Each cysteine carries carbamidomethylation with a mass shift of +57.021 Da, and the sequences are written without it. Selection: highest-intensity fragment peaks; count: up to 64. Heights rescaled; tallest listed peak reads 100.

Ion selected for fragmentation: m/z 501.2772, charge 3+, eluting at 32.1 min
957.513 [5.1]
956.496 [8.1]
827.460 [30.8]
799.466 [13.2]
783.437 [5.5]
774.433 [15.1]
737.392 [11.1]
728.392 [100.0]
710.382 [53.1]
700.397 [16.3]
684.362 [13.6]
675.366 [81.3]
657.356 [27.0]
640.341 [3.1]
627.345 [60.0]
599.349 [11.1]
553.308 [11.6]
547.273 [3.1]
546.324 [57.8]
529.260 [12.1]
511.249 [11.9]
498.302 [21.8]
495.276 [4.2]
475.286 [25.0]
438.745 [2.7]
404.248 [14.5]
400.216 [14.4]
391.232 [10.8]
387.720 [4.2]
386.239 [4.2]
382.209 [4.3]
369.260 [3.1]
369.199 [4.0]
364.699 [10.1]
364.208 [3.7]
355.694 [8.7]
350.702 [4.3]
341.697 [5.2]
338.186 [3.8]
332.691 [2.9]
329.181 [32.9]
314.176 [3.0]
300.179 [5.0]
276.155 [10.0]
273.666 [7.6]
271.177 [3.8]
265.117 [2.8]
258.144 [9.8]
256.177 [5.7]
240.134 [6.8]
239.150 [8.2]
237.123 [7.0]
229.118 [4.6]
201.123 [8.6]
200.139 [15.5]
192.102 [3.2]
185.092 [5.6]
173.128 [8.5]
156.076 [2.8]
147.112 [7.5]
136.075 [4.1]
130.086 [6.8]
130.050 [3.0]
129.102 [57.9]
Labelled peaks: 147.112: y1 +K, 276.155: y2 +E, 404.248: y3 +K, 475.286: y4 +A, 546.324: y5 +A, 273.666: y5^2+, 675.366: y6 +E, 338.186: y6^2+, 774.433: y7 +V, 387.720: y7^2+, 256.177: b2 +VR, 369.260: b3 +L, 498.302: b4 +E, 627.345: b5 +E, 314.176: b5^2+, 728.392: b6 +T, 364.699: b6^2+, 827.460: b7 +V, 956.496: b8 +E, 129.102: y1-18, 130.086: y1-17, 258.144: y2-18, 386.239: y3-18, 657.356: y6-18, 329.181: y6-18^2+, 239.150: b2-17, 710.382: b6-18, 355.694: b6-18^2+, 599.349: a5, 700.397: a6, 799.466: a7, 495.276: p-18^3+, 173.128: internal TV-28, 200.139: internal AK, 201.123: internal TV, 229.118: internal VE, 271.177: internal AAK, 400.216: internal EAAK
Peptide matches: {"VRLEETVEAAKEK": "confident, 99%"}
Molecular formula: C64H112N18O23 | Bond coverage: 11 of 12 | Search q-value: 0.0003

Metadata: Sample details: organism: Brassica napus; material: rapeseed protein isolate; extract: alkaline extraction, acid precipitation, soluble at pH 7.2, ultrafiltration 3 kDa. The protease used was trypsin. Measured on Orbitrap Exploris 480 (HCD).